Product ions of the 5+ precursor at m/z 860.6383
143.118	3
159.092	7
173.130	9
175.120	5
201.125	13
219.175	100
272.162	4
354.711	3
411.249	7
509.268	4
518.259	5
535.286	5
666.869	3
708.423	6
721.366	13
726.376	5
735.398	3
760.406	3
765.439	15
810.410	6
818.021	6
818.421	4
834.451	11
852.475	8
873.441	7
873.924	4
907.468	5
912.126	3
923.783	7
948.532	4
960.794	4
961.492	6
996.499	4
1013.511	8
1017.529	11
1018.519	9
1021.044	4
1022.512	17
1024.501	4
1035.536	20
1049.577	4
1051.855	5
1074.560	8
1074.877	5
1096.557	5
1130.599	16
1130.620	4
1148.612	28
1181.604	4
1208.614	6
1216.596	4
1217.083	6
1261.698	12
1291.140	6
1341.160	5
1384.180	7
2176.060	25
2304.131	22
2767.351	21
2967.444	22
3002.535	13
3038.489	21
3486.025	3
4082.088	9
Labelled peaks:
| m/z | ion |
|---|---|
| 159.092 | immonium W |
| 173.130 | internal SI-CO |
| 175.120 | y1 |
| 201.125 | internal SI |
| 272.162 | internal LAS |
| 354.711 | y6²⁺ |
| 411.249 | y3 |
| 509.268 | b9-H2O²⁺ |
| 518.259 | b9²⁺ |
| 535.286 | b4 |
| 666.869 | b12²⁺ |
| 708.423 | y6 |
| 721.366 | b5 |
| 765.439 | y7 |
| 834.451 | b6 |
| 960.794 | y24³⁺ |
| 1013.511 | y26³⁺ |
| 1017.529 | b9-H2O |
| 1018.519 | b9-NH3 |
| 1035.536 | b9 |
| 1130.599 | b10-H2O |
| 1148.612 | b10 |
| 1216.596 | y20²⁺ |
| 1261.698 | b11 |
| 1384.180 | y23²⁺ |
| 2176.060 | y18 |
| 2304.131 | y19 |
| 2767.351 | y23 |
| 2967.444 | y25 |
| 3038.489 | y26 |
First choice: [Carbamidomethyl]-KYSVWIGGSILASLSTFQQM[Oxidation]WITKQEYDEAGPSIVHR - outside chance, 25% / [Carbamidomethyl]-KYSVWIGGSILASLSTFQQMW[Oxidation]ITKQEYDEAGPSIVHR - outside chance, 10%
The peaks do not settle the modification site.
Neutral mass: 4298.155 Da

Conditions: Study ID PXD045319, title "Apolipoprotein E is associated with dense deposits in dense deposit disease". The sample comes from Homo sapiens. Sample conditions: material: laser-microdissected glomeruli (FFPE kidney biopsy); clinical group: dense deposit disease. Proteolysis: trypsin.